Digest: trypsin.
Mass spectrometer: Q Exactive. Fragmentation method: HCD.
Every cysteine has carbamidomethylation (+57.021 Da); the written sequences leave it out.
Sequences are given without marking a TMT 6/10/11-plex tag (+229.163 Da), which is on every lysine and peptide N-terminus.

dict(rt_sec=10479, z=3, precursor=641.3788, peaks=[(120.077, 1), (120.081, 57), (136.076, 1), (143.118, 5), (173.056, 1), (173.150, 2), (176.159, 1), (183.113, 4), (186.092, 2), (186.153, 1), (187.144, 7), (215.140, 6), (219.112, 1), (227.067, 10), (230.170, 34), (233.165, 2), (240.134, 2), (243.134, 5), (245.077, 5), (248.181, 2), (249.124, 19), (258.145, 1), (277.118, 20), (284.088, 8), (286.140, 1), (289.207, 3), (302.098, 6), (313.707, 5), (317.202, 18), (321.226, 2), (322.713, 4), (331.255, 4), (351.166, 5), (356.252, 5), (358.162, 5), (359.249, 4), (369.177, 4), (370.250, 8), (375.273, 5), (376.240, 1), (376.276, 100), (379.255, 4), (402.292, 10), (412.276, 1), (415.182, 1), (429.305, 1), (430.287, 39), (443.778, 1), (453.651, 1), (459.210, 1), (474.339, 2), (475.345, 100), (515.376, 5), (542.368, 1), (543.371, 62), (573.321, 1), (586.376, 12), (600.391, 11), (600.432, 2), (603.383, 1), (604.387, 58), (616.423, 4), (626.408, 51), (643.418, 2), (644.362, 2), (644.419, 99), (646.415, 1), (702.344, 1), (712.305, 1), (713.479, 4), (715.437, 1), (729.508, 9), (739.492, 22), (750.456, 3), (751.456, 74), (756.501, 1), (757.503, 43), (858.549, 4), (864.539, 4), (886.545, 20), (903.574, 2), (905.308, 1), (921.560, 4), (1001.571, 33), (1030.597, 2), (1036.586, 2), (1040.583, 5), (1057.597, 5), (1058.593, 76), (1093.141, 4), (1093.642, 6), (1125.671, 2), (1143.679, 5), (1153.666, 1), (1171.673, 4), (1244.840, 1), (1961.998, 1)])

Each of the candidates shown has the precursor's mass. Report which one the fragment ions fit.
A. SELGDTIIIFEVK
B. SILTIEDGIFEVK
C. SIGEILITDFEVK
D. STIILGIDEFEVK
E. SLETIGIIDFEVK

The answer is SILTIEDGIFEVK, option B. Matched b and y fragment ions: 8 for A, 16 for B, 7 for C, 8 for D and 7 for E.

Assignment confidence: 0.99
Ions assigned: {"y1": 376.276, "y2": 475.345, "y3": 604.387, "y4": 751.456, "y5": 864.539, "y6": 921.560, "y7": 1036.586, "b1": 317.202, "b2": 430.287, "b3": 543.371, "b4": 644.419, "b5": 757.503, "b6": 886.545, "b7": 1001.571, "b8": 1058.593, "b9": 1171.673, "y1-NH3": 359.249, "y3-H2O": 586.376, "b2-H2O": 412.276, "b4-H2O": 626.408, "b5-H2O": 739.492, "b8-H2O": 1040.583, "b9-H2O": 1153.666, "a1": 289.207, "a2": 402.292, "a3": 515.376, "a4": 616.423, "a5": 729.508, "a6": 858.549, "a8": 1030.597, "a9": 1143.679, "int DG": 173.056, "int LT-CO": 187.144, "int LT": 215.140, "int ED-H2O": 227.067, "int IE": 243.134, "int ED": 245.077, "int FE-CO": 249.124, "int FE": 277.118, "int EDG-H2O": 284.088, "int DGI": 286.140, "int EDG": 302.098, "int IED": 358.162, "int IEDG": 415.182, "int TIED": 459.210, "imm F": 120.081, "intact tag": 230.170}